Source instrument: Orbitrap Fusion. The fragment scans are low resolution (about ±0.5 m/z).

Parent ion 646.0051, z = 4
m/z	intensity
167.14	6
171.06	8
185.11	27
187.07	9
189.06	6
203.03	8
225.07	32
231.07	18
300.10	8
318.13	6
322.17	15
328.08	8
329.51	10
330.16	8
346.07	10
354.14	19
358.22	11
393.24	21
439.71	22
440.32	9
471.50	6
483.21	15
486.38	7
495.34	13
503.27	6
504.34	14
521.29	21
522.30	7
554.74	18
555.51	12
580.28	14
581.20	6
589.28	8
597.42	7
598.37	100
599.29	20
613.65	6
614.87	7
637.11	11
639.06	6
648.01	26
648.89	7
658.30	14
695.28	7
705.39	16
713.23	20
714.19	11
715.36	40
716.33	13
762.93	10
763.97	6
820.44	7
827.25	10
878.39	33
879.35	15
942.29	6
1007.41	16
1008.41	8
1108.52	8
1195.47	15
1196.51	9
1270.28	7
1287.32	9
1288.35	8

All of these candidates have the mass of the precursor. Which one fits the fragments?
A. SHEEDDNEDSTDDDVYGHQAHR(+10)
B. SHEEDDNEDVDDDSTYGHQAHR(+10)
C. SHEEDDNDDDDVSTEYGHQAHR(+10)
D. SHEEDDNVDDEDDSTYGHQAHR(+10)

Candidate C: SHEEDDNDDDDVSTEYGHQAHR(+10). The matched b and y ions number 18 for A, 20 for B, 29 for C and 18 for D.

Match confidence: very high
Identified fragments:
* 185.11 = y1
* 322.17 = y2
* 393.24 = y3
* 521.29 = y4
* 658.30 = y5
* 330.16 = y5 2+
* 715.36 = y6
* 358.22 = y6 2+
* 878.39 = y7
* 439.71 = y7 2+
* 1007.41 = y8
* 1108.52 = y9
* 554.74 = y9 2+
* 1195.47 = y10
* 648.01 = y11 2+
* 705.39 = y12 2+
* 762.93 = y13 2+
* 820.44 = y14 2+
* 225.07 = b2
* 354.14 = b3
* 483.21 = b4
* 300.10 = b5 2+
* 713.23 = b6
* 827.25 = b7
* 942.29 = b8
* 1287.32 = b11
* 167.14 = y1-H2O
* 503.27 = y4-H2O
* 695.28 = b6-H2O
* 1270.28 = b11-NH3
* 504.34 = y8 2+ or y4-NH3
* 598.37 = y10 2+ or b5
* 522.30 = y4 isotope
* 714.19 = b6 isotope
* 716.33 = y6 isotope
* 879.35 = y7 isotope
* 1008.41 = y8 isotope
* 1196.51 = y10 isotope
* 1288.35 = b11 isotope